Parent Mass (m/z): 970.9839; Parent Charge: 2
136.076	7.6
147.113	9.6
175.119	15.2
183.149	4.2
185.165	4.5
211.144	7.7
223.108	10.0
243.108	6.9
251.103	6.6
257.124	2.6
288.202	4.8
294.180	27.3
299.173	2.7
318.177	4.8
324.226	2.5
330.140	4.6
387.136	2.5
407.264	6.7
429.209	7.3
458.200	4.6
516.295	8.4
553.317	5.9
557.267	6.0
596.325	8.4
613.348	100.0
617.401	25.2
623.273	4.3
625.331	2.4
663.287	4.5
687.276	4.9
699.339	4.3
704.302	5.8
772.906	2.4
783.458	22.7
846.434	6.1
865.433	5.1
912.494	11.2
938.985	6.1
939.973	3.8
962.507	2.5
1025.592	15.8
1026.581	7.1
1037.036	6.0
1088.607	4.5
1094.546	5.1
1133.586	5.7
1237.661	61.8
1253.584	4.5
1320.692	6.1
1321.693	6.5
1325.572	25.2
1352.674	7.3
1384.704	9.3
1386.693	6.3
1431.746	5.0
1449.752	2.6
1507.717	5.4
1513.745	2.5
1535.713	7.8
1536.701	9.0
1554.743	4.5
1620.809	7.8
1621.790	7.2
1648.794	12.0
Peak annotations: 175.119: y(1) | 288.202: y(2) | 516.295: y(4) | 613.348: y(5) | 783.458: y(7) | 912.494: y(8) | 1237.661: y(11) | 1384.704: y(12) | 429.209: b(4) | 557.267: b(5) | 704.302: b(6) | 596.325: y(5)-NH3 | 1320.692: y(12)-CH4SO | 687.276: b(6)-NH3 | 938.985: prec-CH4SO++ | 183.149: LP-CO internal | 211.144: LP internal | 243.108: NQ internal | 257.124: QQ internal | 330.140: SNQ internal | 458.200: SNQQ internal | 1321.693: y(12)-CH4SO isotope
Candidate sequences: {"VSNQQM[+15.9949]PDLEGLPPMLR": "almost certain"}
Modifications: oxidation on M6
Theoretical neutral mass: 1939.9496 Da
Share of listed intensity explained: 51%
Cleavages seen: 9 of 16
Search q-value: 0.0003
Neutral mass: 1939.953 Da

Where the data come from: Enzymatic digestion was performed using trypsin. Source instrument: Q Exactive.